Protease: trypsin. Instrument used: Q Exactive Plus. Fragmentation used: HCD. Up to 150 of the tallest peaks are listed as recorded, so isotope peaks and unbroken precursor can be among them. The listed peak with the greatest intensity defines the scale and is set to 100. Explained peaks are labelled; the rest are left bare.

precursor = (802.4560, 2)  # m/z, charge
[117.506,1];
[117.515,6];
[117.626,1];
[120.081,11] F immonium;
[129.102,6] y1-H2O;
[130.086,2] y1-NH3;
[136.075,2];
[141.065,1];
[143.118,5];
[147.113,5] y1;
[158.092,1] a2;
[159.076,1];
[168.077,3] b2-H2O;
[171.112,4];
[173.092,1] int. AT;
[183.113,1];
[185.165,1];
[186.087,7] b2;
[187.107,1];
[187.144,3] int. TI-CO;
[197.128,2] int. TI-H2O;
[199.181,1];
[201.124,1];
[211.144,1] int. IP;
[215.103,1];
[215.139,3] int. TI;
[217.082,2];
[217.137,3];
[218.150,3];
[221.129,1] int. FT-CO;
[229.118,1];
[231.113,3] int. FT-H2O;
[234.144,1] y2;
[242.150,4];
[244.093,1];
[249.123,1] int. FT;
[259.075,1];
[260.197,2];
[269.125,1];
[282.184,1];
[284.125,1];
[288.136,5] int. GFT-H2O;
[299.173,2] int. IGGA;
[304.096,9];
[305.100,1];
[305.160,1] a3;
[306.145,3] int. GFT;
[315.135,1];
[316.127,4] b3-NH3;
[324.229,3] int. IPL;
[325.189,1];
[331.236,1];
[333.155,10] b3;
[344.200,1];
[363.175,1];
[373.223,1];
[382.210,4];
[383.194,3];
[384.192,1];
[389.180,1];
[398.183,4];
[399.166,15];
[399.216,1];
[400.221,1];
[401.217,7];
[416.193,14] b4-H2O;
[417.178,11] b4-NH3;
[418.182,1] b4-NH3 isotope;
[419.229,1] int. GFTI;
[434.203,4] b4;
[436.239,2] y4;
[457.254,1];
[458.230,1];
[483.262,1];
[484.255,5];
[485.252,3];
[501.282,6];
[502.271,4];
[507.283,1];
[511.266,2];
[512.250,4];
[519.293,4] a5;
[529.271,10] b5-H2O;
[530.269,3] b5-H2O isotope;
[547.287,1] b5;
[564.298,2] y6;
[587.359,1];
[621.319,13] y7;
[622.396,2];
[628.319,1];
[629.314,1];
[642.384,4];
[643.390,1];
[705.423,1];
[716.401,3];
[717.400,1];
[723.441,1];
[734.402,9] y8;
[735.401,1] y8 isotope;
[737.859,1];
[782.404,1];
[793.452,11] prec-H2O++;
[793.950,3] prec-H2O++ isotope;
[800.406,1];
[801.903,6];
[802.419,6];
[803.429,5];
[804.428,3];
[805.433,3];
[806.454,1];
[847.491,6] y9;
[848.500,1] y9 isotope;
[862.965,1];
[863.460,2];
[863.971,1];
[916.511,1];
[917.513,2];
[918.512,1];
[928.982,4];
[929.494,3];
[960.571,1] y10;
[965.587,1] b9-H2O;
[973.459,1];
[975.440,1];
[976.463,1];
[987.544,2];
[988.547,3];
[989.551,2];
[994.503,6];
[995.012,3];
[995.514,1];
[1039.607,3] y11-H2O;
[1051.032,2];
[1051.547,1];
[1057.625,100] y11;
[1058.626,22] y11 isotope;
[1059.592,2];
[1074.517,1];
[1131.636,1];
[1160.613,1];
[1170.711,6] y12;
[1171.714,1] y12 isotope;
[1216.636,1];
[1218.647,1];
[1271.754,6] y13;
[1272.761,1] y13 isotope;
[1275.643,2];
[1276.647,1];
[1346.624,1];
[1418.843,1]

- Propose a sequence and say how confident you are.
  1) QGFTIPLLIGGATTSK, firm
Likely interfering peptide: AVSEATAEVDVISAAALSEQQLAK (3+, m/z 801.09): 171.112: b2, 218.150: y2, 331.236: y3, 803.429: y7, 916.511: y8, 987.544: y9